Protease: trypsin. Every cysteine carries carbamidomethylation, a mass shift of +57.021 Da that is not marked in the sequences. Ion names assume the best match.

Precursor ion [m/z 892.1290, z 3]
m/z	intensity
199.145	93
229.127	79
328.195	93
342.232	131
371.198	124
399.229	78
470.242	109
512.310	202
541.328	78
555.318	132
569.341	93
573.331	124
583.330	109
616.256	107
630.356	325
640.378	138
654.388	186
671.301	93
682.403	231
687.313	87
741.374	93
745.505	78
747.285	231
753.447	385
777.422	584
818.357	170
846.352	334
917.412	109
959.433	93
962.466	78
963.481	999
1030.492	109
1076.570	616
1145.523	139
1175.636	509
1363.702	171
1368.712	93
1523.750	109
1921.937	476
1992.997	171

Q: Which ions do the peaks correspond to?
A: y5+ (573.331), y6+ +G (630.356), y7+ +F (777.422), y9+ +AD (963.481), y10+ +L (1076.570), y11+ +V (1175.636), y13+ +GM (1363.702), y14+ +C (1523.750), y18+ (1921.937), y19+ +A (1992.997), b2+ +VV (199.145), b5+ +ELA (512.310), b7+ +GL (682.403), b8+ +A (753.447), b14+ (1368.712), y5-H2O+ (555.318), internal-PGPFCG (616.256)

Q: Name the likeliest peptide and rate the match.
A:
  VVELAGLAPGPFCGMVLADFGAEVVR (99%)